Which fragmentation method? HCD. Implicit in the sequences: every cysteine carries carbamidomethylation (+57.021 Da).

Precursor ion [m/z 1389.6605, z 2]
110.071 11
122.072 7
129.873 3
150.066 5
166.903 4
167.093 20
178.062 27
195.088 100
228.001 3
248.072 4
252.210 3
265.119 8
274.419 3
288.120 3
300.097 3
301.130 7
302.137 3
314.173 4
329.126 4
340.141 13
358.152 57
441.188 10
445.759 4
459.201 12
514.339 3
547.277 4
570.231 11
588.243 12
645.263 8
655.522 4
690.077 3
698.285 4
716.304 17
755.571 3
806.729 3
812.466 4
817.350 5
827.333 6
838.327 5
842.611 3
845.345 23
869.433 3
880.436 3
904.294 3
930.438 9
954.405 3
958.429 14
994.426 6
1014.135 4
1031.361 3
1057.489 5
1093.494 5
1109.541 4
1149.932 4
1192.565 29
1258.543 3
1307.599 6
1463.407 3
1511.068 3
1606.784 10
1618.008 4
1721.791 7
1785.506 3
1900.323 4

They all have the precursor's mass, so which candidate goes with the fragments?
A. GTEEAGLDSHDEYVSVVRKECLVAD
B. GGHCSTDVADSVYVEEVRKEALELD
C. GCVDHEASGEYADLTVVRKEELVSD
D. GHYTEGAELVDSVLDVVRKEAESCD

Candidate D, GHYTEGAELVDSVLDVVRKEAESCD.

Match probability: 99%
Assignments: y7 = 838.327 | y8 = 994.426 | y9 = 1093.494 | y10 = 1192.565 | y11 = 1307.599 | y14 = 1606.784 | y15 = 1721.791 | b2 = 195.088 | b3 = 358.152 | b4 = 459.201 | b5 = 588.243 | b6 = 645.263 | b7 = 716.304 | b8 = 845.345 | b9 = 958.429 | b10 = 1057.489 | b3-H2O = 340.141 | b4-H2O = 441.188 | b5-H2O = 570.231 | b7-H2O = 698.285 | b8-H2O = 827.333 | a2 = 167.093 | a8 = 817.350 | a9 = 930.438 | internal-SC = 248.072 | internal-YT = 265.119 | internal-TEG = 288.120 | internal-HY = 301.130 | internal-VDS = 302.137 | internal-AEL = 314.173 | imm(H) = 110.071